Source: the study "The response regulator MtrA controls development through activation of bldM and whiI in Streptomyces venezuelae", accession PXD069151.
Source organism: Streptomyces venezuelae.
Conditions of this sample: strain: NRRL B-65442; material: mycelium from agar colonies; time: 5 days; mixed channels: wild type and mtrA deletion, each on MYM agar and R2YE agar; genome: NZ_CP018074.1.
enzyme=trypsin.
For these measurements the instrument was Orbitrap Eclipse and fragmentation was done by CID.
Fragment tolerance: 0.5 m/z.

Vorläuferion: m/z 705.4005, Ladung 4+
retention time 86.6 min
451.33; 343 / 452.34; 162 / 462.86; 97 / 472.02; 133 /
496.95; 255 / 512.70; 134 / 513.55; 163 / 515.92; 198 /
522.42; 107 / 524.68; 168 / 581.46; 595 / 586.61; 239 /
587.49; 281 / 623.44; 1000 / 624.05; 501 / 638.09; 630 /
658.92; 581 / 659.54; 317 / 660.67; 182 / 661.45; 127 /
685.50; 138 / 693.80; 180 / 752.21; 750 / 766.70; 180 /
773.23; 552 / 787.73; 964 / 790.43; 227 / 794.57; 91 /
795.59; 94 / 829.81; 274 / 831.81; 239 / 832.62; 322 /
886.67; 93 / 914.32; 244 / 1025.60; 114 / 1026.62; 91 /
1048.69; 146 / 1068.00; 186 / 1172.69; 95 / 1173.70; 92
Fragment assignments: 451.33 y1 +K[TMTpro], 522.42 y2 +A, 685.50 y3 +Y, 496.95 y6(2+) +HAV, 623.44 y9(2+) +PGV, 658.92 y10(2+) +A, 773.23 y12(2+) +EV, 829.81 y13(2+) +L, 1048.69 b7, 581.46 b8(2+) +L, 638.09 b9(2+) +L, 752.21 b11(2+) +EV, 787.73 b12(2+) +A, 914.32 b15(2+) +PGV, 1068.00 b18(2+) +HAV
Sequence: [TMTpro]-EIGDETVLLEVAPGVHAVYAK[TMTpro] - high
Modifications: a TMTpro tag on the N-terminus and a TMTpro tag on K21
Formula: C116[13C]14H210N26[15N]4O38
Explained intensity: 60%
Bonds covered: 9 of 20
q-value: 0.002
Protein match: Preprotein translocase subunit YajC (yajC, A0A5P2AY93)
Residues: 55-75
Residues whose order the peaks leave open: E1-V7, E10-V11, P13-V15, H16-V18